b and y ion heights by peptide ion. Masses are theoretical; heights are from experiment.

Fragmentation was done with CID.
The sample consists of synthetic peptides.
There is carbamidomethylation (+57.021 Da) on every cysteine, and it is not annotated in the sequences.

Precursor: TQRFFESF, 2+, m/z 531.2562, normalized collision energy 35
166.09, 23 "y1"
230.11, 7 "b2"
253.12, 52 "y2"
267.15, 3 "b4(2+)"
340.68, 2 "b5(2+)"
382.16, 10 "y3"
386.21, 21 "b3"
405.20, 8 "b6(2+)"
416.70, 4 "y6(2+)"
448.72, 100 "b7(2+)"
480.73, 3 "y7(2+)"
676.30, 9 "y5"
680.35, 32 "b5"
809.39, 85 "b6"
832.40, 19 "y6"
896.43, 43 "b7"

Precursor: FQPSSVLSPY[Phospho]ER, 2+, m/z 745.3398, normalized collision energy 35
276.13, 12 "b2"
460.22, 1 "b4"
547.19, 2 "y3"
607.78, 100 "y10(2+)"
644.24, 23 "y4"
646.32, 7 "b6"
731.28, 29 "y5"
759.40, 10 "b7"
844.36, 17 "y6"
846.44, 10 "b8"
943.49, 5 "b9"
1030.46, 4 "y8"
1214.55, 55 "y10"

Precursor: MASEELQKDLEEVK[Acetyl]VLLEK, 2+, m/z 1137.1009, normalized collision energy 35
389.24, 10 "y3"
419.16, 2 "b4"
502.32, 32 "y4"
516.74, 1 "b9(2+)"
548.20, 6 "b5"
573.28, 2 "b10(2+)"
601.39, 18 "y5"
621.37, 1 "y10(2+)"
637.80, 2 "b11(2+)"
661.29, 12 "b6"
702.32, 5 "b12(2+)"
742.93, 7 "y12(2+)"
751.86, 4 "b13(2+)"
771.50, 50 "y6"
789.34, 20 "b7"
806.96, 4 "y13(2+)"
836.91, 20 "b14(2+)"
863.50, 12 "y14(2+)"
870.57, 28 "y7"
886.44, 16 "b15(2+)"
917.44, 18 "b8"
928.02, 21 "y15(2+)"
942.98, 11 "b16(2+)"
992.55, 17 "y16(2+)"
999.61, 45 "y8"
1032.47, 33 "b9"
1036.06, 22 "y17(2+)"
1064.05, 9 "b18(2+)"
1071.58, 13 "y18(2+)"
1128.65, 23 "y9"
1145.55, 12 "b10"
1241.74, 40 "y10"
1274.59, 33 "b11"
1356.76, 100 "y11"
1403.64, 22 "b12"
1484.86, 72 "y12"
1502.70, 41 "b13"
1612.92, 30 "y13"
1672.81, 21 "b14"
1726.00, 20 "y14"
1771.88, 32 "b15"
1855.04, 3 "y15"
1884.96, 19 "b16"
1998.05, 9 "b17"